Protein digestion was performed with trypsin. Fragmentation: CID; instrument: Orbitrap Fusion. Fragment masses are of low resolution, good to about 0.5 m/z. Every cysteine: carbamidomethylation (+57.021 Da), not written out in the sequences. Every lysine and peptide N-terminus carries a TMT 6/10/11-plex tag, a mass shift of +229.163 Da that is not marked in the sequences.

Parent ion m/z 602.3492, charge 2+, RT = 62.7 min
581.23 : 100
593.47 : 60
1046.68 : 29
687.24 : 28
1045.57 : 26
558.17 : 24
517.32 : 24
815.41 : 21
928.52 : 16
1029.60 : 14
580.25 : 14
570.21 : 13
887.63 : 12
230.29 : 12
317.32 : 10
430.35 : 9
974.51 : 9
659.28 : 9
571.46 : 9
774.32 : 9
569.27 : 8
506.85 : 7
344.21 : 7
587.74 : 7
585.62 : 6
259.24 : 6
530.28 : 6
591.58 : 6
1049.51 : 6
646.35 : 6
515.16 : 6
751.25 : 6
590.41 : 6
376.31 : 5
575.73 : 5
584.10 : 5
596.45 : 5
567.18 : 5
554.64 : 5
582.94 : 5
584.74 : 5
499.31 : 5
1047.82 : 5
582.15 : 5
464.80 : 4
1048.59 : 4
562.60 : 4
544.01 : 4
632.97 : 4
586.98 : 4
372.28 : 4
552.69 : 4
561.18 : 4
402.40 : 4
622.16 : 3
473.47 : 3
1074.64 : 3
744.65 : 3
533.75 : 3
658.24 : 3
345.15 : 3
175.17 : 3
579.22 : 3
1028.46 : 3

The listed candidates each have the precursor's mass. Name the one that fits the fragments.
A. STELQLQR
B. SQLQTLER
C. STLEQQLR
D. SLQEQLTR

D, peptide SLQEQLTR. For the b and y ions, the match counts are 5 for A, 7 for B, 5 for C and 13 for D.

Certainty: 99%
Annotation: 175.17 (y1); 317.32 (b1); 372.28 (y3-17); 402.40 (a2); 430.35 (b2); 499.31 (y4-18); 517.32 (y4); 530.28 (a3); 558.17 (b3); 593.47 (precursor-18^2+); 646.35 (y5); 687.24 (b4); 774.32 (y6); 815.41 (b5); 887.63 (y7); 928.52 (b6); 1029.60 (b7)